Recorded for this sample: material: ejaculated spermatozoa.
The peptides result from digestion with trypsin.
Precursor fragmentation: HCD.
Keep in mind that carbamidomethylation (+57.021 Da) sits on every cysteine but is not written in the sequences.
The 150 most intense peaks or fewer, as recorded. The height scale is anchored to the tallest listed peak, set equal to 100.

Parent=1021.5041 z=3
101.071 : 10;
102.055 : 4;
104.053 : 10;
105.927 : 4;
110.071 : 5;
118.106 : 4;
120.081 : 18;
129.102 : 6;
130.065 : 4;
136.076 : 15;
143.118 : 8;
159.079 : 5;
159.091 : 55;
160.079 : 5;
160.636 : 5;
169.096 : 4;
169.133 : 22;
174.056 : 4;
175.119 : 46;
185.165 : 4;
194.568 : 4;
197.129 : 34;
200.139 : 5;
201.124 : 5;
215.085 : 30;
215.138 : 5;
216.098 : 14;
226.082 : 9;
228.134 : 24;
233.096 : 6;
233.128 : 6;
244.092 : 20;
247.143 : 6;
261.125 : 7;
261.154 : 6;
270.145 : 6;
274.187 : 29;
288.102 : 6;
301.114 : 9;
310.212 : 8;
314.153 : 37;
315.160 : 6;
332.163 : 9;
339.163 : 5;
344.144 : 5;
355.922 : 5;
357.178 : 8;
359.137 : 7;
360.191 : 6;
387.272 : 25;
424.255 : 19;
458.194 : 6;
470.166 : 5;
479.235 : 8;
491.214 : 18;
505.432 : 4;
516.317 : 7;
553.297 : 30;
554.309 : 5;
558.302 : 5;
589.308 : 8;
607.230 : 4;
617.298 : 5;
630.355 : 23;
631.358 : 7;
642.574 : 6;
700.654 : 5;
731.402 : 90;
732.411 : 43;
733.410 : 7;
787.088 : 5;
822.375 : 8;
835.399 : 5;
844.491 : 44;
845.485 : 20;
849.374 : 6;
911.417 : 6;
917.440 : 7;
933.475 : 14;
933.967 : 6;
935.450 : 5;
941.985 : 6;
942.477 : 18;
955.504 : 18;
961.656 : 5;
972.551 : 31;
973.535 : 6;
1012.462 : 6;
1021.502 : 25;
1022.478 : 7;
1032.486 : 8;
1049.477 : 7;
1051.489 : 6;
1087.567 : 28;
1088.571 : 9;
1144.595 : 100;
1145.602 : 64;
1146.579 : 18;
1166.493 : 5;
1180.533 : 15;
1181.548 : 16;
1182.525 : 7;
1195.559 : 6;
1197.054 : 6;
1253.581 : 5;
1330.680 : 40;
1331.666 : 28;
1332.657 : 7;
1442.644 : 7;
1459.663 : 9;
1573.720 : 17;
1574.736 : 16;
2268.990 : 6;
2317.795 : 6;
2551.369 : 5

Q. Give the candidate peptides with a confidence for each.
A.
- MTVFIDDINMPVINEWGDQITNEIVR (very high)

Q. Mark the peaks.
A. {"175.119": "y1", "274.187": "y2", "387.272": "y3", "516.317": "y4", "630.355": "y5", "731.402": "y6", "844.491": "y7", "972.551": "y8", "1087.567": "y9", "1144.595": "y10", "1330.680": "y11", "941.985": "y16^2", "233.096": "b2", "332.163": "b3", "479.235": "b4", "822.375": "b7", "935.450": "b8", "1049.477": "b9", "1180.533": "b10", "955.504": "y8-17", "835.399": "y14-17^2", "933.475": "y16-17^2", "215.085": "b2-18", "314.153": "b3-18", "917.440": "b8-18", "1032.486": "b9-17", "1021.502": "precursor^3", "169.133": "internal PV-28", "197.129": "internal PV", "200.139": "internal IN-28", "201.124": "internal TV", "215.138": "internal IT", "216.098": "internal TN", "226.082": "internal NE-18", "228.134": "internal IN", "244.092": "internal NE", "247.143": "internal VF", "301.114": "internal GDQ", "310.212": "internal PVI", "339.163": "internal INE-18", "344.144": "internal IDD", "357.178": "internal INE", "359.137": "internal WGD", "424.255": "internal PVIN", "491.214": "internal FIDD", "553.297": "internal PVINE", "101.071": "immonium Q", "102.055": "immonium E", "104.053": "immonium M", "120.081": "immonium F", "159.091": "immonium W", "315.160": "b3-18+i", "631.358": "y5+i", "732.411": "y6+i", "733.410": "y6+2i", "1088.571": "y9+i", "1145.602": "y10+i"}